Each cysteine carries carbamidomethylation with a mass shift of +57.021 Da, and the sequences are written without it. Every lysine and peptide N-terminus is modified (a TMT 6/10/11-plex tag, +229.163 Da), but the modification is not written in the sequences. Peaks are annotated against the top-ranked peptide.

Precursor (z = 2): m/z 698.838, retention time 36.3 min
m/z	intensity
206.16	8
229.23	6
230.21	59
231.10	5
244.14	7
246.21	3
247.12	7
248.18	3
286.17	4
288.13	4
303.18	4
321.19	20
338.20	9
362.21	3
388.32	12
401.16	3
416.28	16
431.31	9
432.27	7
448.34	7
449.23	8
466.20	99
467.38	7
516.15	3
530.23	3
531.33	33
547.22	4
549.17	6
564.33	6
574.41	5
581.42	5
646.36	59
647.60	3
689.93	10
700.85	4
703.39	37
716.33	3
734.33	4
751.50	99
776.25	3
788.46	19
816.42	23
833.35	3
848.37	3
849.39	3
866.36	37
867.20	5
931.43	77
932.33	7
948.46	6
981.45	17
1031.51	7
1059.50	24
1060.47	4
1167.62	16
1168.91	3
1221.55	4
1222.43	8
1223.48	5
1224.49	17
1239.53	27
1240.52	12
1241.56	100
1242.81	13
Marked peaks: 338.20 [y2 +YR]; 466.20 [y3 +Q]; 581.42 [y4 +D]; 751.50 [y6 +GL]; 866.36 [y7 +D]; 981.45 [y8 +D]; 416.28 [b1 +W]; 531.33 [b2 +D]; 646.36 [b3 +D]; 703.39 [b4 +G]; 816.42 [b5 +L]; 931.43 [b6 +D]; 1059.50 [b7 +Q]; 1222.43 [b8 +Y]; 321.19 [y2-NH3]; 448.34 [y3-H2O]; 449.23 [y3-NH3]; 564.33 [y4-NH3]; 734.33 [y6-NH3]; 848.37 [y7-H2O]; 388.32 [a1]; 788.46 [a5]; 1031.51 [a7]; 689.93 [parent-H2O^2]; 467.38 [y3 13C]; 867.20 [y7 13C]; 932.33 [b6 13C]; 1060.47 [b7 13C]; 1223.48 [b8 13C]
Candidates, best first:
1) WDDGLDQYR (almost certain)
Modifications: only the fixed ones | Elemental formula: C59[13C]4H90N15[15N]O20 | Calculated mass: 1395.6622 Da | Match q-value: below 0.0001 | Residues whose order the peaks leave open: none

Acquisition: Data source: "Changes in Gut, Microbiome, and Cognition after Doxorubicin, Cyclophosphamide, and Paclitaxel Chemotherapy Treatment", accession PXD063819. Sample from Mus musculus. The digesting enzyme was trypsin. The peptides were measured on Orbitrap Eclipse. The fragment scans are low resolution (about ±0.5 m/z).